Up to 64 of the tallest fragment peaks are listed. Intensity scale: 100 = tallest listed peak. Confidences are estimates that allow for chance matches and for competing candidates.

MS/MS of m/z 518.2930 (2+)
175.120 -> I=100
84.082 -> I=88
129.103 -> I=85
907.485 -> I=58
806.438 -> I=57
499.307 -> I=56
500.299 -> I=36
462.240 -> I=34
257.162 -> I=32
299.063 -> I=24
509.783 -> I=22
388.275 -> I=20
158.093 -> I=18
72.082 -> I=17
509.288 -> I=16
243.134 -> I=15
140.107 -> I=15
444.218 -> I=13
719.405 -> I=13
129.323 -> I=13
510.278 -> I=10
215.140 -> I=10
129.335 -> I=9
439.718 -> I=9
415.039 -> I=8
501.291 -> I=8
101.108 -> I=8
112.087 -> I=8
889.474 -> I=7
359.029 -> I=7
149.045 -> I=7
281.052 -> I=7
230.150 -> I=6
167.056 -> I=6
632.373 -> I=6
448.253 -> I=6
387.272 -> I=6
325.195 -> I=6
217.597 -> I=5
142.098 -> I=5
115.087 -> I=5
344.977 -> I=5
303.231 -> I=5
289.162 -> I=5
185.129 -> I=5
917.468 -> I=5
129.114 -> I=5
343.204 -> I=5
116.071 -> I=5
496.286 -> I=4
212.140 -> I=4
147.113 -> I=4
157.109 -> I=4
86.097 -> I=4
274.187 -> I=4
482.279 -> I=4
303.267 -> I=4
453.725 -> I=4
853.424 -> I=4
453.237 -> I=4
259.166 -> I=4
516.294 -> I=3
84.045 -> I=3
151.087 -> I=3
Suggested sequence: KTSSK[Propionyl]SSVR
Confidence: 0.90
Modifications: propionylation on K5 | Elemental formula: C42H78N14O16 | Theoretical neutral mass: 1034.5720 Da | Error: -0.6 ppm | Share of listed intensity explained: 49% | Cleavages seen: 7 of 8 | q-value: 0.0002 | Protein: Plectin (PLEC, Q15149) | Protein positions: 4266-4274 | Order not shown by the fragments: none
Annotated peaks: 175.120: y(1); 84.082: Imm-K-NH3; 907.485: y(8); 806.438: y(7); 257.162: y(2)-NH3; 509.783: parent-NH3 2+; 158.093: y(1)-NH3; 72.082: Imm-V; 509.288: parent-H2O 2+; 719.405: y(6); 101.108: a(1); 112.087: Imm-R-NH3; 889.474: y(8)-H2O; 230.150: b(2); 632.373: y(5); 448.253: y(4); 129.114: Imm-R; 212.140: b(2)-H2O; 157.109: y(1)-H2O; 274.187: y(2)

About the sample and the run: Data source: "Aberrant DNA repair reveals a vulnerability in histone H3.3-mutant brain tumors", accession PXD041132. Sample species: Homo sapiens. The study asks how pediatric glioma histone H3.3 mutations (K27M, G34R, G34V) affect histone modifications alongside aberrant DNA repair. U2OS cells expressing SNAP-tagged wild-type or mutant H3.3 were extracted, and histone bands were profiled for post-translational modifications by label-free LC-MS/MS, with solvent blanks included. Total extracts run on SDS-PAGE; histone and SNAP-H3.3 bands excised, propionylated, trypsin digested, C8 StageTip cleaned; C18 nanoLC 50-min gradient, Q Exactive HF DDA top10. Sample details: strain: U2OS; material: cells (histone gel bands from total extract). Proteins were proteolysed with trypsin. Mass spectrometer: Q Exactive HF. Fragmentation method: HCD.